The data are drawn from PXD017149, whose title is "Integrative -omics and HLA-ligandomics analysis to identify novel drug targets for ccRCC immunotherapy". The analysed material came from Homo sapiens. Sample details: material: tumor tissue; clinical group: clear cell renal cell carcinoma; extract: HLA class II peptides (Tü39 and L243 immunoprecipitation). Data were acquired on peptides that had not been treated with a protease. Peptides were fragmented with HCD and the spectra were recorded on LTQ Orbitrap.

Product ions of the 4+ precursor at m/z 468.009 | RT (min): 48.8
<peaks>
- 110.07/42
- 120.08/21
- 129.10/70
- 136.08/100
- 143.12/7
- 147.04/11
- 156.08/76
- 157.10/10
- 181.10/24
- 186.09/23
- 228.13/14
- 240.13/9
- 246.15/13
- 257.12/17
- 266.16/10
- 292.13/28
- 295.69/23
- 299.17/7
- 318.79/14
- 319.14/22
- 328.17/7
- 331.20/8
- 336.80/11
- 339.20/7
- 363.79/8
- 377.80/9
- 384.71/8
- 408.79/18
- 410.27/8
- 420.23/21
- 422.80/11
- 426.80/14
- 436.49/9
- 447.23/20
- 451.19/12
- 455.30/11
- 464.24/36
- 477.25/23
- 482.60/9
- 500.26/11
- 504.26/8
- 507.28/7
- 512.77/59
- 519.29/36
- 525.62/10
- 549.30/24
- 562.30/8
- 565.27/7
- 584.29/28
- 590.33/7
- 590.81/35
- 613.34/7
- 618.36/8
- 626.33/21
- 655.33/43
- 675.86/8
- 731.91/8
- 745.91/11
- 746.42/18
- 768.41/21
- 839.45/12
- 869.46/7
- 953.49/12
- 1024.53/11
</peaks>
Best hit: YQKVVAGVANALAHKYH
Estimated probability: 99%
Also possible: none in contention
Elemental formula: C86H133N25O22
Calculated mass: 1868.0057 Da
Cleavages seen: 15 of 16
Neutral mass: 1868.007 Da
Identified fragments: 110.07 is imm H, 129.10 is internal GV-CO, 136.08 is imm Y, 156.08 is y1, 157.10 is internal GV, 186.09 is internal AN, 228.13 is internal VAG, 257.12 is internal ANA, 266.16 is internal HK, 292.13 is b2, 299.17 is internal NAL, 319.14 is y2, 328.17 is y5(2+), 384.71 is y6(2+), 420.23 is b3, 447.23 is y3, 455.30 is internal QKVV, 477.25 is y8(2+), 500.26 is internal AHKY, 504.26 is y9-NH3(2+), 507.28 is b10-NH3(2+), 512.77 is y9(2+), 519.29 is b4, 562.30 is y10(2+), 584.29 is y4, 590.81 is y11(2+), 618.36 is b5, 626.33 is y12(2+), 655.33 is y5, 675.86 is y13(2+), 746.42 is b7, 768.41 is y6, 839.45 is y7, 953.49 is y8, 1024.53 is y9